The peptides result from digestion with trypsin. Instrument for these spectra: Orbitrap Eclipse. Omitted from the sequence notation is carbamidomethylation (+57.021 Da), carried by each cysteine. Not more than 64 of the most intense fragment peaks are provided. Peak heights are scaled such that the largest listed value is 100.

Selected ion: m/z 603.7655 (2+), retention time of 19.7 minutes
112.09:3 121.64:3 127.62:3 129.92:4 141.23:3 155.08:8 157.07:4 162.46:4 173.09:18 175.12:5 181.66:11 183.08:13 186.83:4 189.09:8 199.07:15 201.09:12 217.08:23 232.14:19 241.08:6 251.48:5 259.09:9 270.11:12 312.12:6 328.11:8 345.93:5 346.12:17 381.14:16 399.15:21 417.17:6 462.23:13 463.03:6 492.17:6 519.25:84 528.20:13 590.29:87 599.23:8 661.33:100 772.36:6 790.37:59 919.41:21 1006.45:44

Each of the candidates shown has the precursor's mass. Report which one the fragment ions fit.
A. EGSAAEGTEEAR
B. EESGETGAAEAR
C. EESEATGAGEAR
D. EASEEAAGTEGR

Option D, EASEEAAGTEGR. How many b and y ions does each candidate match? 1 for A, 3 for B, 4 for C and 11 for D.

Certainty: firm
Ions assigned: [(112.09, "Imm-R-NH3"), (173.09, "a2"), (175.12, "y1"), (183.08, "b2-H2O"), (189.09, "internal SE-CO"), (199.07, "internal SE-H2O"), (201.09, "b2"), (217.08, "internal SE"), (232.14, "y2"), (241.08, "internal EE-H2O"), (259.09, "internal EE"), (270.11, "b3-H2O"), (328.11, "internal SEE-H2O"), (346.12, "internal SEE"), (399.15, "b4-H2O"), (417.17, "b4"), (462.23, "y4"), (519.25, "y5"), (528.20, "b5-H2O"), (590.29, "y6"), (599.23, "b6-H2O"), (661.33, "y7"), (772.36, "y8-H2O"), (790.37, "y8"), (919.41, "y9"), (1006.45, "y10")]